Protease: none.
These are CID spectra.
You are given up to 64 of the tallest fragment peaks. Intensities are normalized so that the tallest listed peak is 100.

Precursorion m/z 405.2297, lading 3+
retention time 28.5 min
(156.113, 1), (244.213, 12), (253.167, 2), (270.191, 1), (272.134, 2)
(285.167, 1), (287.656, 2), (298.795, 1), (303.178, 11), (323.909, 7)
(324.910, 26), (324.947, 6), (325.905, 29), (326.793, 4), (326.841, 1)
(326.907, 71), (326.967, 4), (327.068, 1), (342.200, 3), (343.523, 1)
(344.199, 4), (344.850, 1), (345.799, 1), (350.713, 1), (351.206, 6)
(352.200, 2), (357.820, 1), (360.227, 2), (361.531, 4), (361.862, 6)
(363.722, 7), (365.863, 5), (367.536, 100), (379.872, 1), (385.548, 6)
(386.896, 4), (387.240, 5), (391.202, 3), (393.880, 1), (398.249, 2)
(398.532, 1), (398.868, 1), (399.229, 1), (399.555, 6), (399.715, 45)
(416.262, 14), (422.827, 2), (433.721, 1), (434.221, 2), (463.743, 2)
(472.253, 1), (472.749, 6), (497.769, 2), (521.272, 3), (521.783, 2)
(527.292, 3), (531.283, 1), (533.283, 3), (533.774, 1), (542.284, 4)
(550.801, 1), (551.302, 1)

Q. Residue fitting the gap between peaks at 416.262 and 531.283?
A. They sit 115.021 apart, and that matches aspartate (D) (residue mass 115.027).

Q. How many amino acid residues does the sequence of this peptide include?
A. The peptide has 9 residues.

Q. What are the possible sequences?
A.
  IRQERDQRL (0.99)

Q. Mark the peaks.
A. 367.54 y8 3+ | 399.72 b6 2+ | 416.26 y3 | 399.56 prec-NH3 3+ | 472.75 y7 2+ | 344.20 y5 2+ | 542.28 y8-NH3 2+ | 342.20 b5 2+ | 391.20 b6-NH3 2+ | 527.29 b4 | 533.28 b8-NH3 2+ | 253.17 b2-NH3 | 463.74 b7 2+ | 398.25 b3 | 551.30 y8 2+ 13C | 270.19 b2 | 550.80 y8 2+ | 531.28 y4 | 399.23 prec-H2O 3+